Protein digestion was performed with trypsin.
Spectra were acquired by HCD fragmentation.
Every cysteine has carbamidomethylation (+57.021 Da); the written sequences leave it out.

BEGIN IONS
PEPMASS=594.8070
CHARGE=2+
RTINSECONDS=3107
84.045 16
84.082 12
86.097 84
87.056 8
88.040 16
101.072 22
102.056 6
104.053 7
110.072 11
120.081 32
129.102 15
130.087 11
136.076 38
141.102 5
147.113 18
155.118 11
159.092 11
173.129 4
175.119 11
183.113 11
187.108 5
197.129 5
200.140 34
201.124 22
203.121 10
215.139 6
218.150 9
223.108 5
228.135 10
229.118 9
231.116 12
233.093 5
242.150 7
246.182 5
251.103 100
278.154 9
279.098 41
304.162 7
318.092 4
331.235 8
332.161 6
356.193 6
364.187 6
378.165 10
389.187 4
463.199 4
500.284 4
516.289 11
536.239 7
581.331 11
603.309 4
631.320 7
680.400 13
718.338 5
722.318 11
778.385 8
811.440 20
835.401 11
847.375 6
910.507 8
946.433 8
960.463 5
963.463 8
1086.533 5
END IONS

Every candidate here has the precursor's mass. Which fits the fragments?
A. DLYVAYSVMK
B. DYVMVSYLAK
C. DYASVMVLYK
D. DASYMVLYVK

B. b and y ions matched in the spectrum: 3 for A, 9 for B, 4 for C and 2 for D.

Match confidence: 90%
Fragment annotation:
251.103	a2
86.097	imm L/I
279.098	b2
136.076	imm Y
200.140	y2-H2O
201.124	y2-NH3
811.440	y7
147.113	y1
88.040	a1
129.102	y1-H2O
680.400	y6
231.116	internal-VM
84.082	imm K-NH3
581.331	y5
130.087	y1-NH3
378.165	b3
203.121	internal-VM-CO
218.150	y2
910.507	y8
331.235	y3
104.053	imm M
364.187	internal-SYL
187.108	internal-VS